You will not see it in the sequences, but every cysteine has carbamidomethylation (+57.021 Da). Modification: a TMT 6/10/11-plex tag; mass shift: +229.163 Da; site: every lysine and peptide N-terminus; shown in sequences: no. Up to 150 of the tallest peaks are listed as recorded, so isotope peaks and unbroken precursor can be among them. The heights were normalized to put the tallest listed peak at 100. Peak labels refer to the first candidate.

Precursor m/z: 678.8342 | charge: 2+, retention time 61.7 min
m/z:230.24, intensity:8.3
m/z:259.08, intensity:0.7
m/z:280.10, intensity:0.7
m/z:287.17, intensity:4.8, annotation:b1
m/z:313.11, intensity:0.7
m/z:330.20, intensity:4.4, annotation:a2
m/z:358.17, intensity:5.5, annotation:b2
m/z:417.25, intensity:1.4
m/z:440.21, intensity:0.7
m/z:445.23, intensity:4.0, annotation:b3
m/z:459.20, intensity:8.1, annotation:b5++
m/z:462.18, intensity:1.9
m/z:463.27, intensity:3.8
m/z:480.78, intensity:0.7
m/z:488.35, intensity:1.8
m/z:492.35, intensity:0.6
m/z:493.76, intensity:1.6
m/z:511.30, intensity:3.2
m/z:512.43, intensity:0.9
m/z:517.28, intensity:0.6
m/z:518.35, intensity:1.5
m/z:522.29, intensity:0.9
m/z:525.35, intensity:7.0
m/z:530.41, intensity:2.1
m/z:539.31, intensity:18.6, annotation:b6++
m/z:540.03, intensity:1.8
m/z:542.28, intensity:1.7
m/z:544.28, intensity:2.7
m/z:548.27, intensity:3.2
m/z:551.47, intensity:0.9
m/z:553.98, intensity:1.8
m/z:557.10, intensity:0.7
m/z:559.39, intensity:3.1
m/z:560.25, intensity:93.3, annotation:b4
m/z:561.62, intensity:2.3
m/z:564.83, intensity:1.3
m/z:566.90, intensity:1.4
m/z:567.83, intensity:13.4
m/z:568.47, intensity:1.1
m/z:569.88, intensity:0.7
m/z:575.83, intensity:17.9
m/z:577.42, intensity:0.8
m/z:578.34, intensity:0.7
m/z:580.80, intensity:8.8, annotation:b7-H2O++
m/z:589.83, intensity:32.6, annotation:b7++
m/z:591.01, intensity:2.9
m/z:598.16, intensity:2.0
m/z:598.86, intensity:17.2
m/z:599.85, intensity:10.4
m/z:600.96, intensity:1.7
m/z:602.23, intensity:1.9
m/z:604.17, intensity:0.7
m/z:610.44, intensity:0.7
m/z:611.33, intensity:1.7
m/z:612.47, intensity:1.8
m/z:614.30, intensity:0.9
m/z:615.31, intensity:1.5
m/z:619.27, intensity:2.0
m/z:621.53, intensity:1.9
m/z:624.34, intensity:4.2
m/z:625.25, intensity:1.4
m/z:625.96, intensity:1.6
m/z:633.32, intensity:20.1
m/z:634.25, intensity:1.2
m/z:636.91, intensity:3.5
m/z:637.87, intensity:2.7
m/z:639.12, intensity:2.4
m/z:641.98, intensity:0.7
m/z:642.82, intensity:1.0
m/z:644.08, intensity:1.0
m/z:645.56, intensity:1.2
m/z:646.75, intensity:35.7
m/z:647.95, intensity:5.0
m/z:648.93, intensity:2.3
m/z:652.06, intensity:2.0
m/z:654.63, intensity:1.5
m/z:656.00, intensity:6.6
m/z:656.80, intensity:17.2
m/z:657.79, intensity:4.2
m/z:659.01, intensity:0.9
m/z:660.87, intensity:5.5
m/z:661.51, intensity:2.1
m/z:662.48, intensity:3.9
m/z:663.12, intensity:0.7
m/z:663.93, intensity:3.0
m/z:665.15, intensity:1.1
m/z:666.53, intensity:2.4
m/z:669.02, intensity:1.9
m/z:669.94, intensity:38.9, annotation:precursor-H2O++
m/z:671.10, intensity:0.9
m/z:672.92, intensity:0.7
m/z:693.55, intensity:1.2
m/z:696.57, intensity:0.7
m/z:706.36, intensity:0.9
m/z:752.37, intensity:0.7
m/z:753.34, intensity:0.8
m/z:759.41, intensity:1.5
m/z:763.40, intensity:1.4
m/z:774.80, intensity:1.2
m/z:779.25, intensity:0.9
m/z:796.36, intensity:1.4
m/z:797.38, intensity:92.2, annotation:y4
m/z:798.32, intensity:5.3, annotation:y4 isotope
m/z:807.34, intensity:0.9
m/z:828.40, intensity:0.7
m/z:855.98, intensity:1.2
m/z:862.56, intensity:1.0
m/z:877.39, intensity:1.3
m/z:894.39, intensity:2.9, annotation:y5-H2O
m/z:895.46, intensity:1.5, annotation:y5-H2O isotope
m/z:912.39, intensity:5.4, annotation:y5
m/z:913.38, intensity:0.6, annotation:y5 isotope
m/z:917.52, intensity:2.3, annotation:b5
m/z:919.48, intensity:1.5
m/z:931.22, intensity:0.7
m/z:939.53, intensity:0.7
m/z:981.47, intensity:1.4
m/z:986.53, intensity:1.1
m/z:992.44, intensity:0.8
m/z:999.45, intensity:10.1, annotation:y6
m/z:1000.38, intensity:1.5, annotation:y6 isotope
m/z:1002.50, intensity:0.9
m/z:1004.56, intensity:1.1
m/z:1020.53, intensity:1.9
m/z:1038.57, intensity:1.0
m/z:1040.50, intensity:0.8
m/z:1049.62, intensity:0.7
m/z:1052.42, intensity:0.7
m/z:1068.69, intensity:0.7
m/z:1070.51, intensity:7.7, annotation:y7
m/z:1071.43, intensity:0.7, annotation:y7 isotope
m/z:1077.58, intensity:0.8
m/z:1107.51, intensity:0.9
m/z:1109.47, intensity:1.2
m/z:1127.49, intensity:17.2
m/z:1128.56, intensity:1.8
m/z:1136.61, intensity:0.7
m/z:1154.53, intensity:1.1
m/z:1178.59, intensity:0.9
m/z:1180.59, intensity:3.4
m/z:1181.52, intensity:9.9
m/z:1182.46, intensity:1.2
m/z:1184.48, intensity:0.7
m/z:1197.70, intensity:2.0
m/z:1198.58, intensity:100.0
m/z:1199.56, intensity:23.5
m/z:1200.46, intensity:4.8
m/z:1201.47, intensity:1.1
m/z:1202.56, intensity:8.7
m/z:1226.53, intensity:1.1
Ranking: {"GASDKCTC": 0.99}
Error: -3.0 ppm; Bond coverage: 7 of 7; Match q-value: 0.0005; Cleavage: one end was not made by the enzyme

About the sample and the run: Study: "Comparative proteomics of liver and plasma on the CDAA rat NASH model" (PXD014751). The specimen is from Rattus norvegicus. Sample details: strain: Han Wistar (RjHan:WI); time: 12 weeks on diet; diet: CDAA and CSAA animals mixed in one TMT plex. Protein cleavage by trypsin. Mass spectrometer Orbitrap Fusion Lumos, fragmentation CID. Fragment tolerance: 0.5 m/z.